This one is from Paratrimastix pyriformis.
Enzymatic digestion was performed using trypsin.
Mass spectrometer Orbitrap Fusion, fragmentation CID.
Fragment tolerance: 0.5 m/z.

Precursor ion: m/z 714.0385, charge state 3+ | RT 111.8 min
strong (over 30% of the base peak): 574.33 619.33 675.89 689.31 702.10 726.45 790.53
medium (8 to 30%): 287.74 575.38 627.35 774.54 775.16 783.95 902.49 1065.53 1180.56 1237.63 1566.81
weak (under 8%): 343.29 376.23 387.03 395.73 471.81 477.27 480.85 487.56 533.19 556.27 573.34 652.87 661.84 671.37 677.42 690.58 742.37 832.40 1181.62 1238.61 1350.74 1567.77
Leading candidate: [+229.1629]-IGGGIDC[+57.0215]YDGLTDPTK[+229.1629]
Confidence: almost certain
Molecular formula: C87[13C]8H152N20[15N]2O31S | Calculated monoisotopic mass: 2139.0924 Da | Error: +0.6 ppm | Intensity explained: 86% | Bond coverage: 12 of 15 | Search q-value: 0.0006 | Protein match: YgeY family selenium metabolism-linked hydrolase (PAPYR_7431, A0ABQ8UGZ3) | Location: 121-136 | Organism: Paratrimastix pyriformis | Measured neutral mass: 2139.094 Da | Order not fixed by the main ion series: G2-I5
Matched peaks:
574.33	y3
675.89	b11²⁺
689.31	y4
726.45	b12²⁺
790.53	y5
619.33	b10²⁺
1237.63	b10
287.74	y3²⁺
783.95	b13²⁺
775.16	b13-H2O²⁺
1566.81	b13
1180.56	b9
575.38	y3+i
627.35	b5
902.49	b7
1065.53	b8
477.27	y2
376.23	y1
742.37	b6
832.40	b14²⁺
556.27	y3-H2O
343.29	b1
1350.74	b11
1567.77	b13+i
395.73	y5²⁺
1181.62	b9+i
533.19	b8²⁺
671.37	y4-H2O
480.85	y7²⁺